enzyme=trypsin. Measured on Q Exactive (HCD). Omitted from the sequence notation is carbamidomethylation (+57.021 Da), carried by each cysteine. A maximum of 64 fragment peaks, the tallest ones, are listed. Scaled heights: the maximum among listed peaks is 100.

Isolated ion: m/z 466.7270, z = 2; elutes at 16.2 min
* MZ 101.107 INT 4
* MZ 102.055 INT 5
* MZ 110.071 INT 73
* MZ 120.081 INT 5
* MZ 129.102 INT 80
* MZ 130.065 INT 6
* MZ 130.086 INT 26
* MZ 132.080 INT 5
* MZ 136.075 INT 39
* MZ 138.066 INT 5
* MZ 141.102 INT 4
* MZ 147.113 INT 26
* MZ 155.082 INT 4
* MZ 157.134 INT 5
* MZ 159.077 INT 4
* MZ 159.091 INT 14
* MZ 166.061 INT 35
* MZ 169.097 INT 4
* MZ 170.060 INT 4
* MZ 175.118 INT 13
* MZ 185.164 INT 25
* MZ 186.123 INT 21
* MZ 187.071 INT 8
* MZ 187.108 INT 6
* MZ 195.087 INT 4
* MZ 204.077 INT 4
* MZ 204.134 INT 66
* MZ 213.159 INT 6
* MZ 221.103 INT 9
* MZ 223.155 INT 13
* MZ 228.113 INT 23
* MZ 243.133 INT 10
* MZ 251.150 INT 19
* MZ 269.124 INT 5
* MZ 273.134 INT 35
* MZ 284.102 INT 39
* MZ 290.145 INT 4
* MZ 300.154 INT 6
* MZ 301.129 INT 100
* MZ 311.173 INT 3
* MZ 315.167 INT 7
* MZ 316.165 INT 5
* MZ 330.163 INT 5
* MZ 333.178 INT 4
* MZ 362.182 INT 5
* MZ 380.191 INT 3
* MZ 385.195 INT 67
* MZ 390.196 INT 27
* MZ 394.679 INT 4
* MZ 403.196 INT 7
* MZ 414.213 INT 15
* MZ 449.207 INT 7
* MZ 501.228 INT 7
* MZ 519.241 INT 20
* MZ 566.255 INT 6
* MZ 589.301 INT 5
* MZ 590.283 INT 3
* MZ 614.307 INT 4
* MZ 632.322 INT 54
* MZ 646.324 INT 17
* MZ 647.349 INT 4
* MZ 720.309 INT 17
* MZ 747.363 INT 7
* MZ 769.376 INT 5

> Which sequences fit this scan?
{"YHLEGEGK": "99%"}

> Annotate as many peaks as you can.
101.107 = imm K | 102.055 = imm E | 110.071 = imm H | 129.102 = y1-H2O | 130.086 = y1-NH3 | 136.075 = imm Y | 147.113 = y1 | 159.077 = internal EG-CO | 186.123 = y2-H2O | 187.071 = internal EG | 187.108 = y2-NH3 | 204.134 = y2 | 223.155 = internal HL-CO | 243.133 = internal LE | 251.150 = internal HL | 273.134 = a2 | 300.154 = internal LEG | 301.129 = b2 | 315.167 = y3-H2O | 333.178 = y3 | 362.182 = internal HLE-H2O | 380.191 = internal HLE | 385.195 = y7 2+ | 390.196 = y4 | 414.213 = b3 | 501.228 = y5-H2O | 519.241 = y5 | 614.307 = y6-H2O | 632.322 = y6 | 769.376 = y7